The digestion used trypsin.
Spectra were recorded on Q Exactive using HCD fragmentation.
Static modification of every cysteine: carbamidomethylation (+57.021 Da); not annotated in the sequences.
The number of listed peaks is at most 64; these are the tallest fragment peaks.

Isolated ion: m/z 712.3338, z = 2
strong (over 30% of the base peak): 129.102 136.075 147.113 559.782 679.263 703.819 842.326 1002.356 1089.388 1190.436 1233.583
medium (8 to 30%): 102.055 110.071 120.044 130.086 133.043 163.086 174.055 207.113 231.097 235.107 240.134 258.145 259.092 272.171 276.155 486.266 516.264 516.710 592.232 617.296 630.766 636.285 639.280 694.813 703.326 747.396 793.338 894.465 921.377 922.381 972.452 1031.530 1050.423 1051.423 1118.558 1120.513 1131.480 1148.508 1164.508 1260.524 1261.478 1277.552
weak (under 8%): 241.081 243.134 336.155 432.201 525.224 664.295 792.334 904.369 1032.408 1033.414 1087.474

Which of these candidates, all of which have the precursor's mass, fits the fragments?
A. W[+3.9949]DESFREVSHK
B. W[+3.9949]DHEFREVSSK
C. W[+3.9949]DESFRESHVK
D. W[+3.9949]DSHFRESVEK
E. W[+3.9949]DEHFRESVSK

Result: D, W[+3.9949]DSHFRESVEK.

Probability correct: 90%
Interpreted peaks: 102.055 Imm-E, 110.071 Imm-H, 129.102 y1-H2O, 130.086 y1-NH3, 147.113 y1, 163.086 a1, 258.145 y2-H2O, 276.155 y2, 516.264 y8++, 516.710 b8-NH3++, 525.224 b8++, 559.782 y9++, 617.296 y10++, 630.766 b10-NH3++, 639.280 b10++, 703.326 precursor-H2O++, 703.819 precursor-NH3++, 747.396 y6, 894.465 y7, 1031.530 y8, 1032.408 b8-NH3, 1033.414 b8-NH3 isotope, 1118.558 y9, 1120.513 a9, 1131.480 b9-NH3, 1148.508 b9, 1233.583 y10, 1260.524 b10-NH3, 1277.552 b10